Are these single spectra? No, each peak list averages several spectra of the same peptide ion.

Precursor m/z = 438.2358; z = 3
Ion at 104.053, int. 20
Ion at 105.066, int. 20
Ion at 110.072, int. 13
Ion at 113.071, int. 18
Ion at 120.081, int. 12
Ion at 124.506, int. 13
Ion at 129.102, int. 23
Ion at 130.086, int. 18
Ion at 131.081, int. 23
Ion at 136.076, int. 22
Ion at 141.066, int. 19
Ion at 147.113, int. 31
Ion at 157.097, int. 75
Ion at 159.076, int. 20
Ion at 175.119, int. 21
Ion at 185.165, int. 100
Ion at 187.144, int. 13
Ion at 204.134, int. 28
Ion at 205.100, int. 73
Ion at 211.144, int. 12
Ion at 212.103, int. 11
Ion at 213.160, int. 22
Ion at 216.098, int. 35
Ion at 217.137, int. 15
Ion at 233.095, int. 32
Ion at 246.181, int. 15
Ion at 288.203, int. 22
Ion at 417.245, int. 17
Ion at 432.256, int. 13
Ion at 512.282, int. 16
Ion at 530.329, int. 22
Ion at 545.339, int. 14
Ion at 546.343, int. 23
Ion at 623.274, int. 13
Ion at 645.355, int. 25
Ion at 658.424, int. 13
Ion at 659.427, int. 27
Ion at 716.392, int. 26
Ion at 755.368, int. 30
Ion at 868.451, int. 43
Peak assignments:
mz,ion
104.053,immonium M
110.072,immonium H
129.102,y1-H2O
130.086,y1-NH3
147.113,y1
185.165,a2
213.160,b2
246.181,y2
512.282,y4
755.368,y6
868.451,y7
Rank 1: VLTMLNEHEVK
Probability: 99%
Alternatives: none
Modifications: none
Calculated mass: 1311.6857 Da
Backbone bonds with an ion: 6 of 10
Protein's organism: Escherichia coli

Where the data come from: Sample: Escherichia coli. Method used for fragmentation: HCD.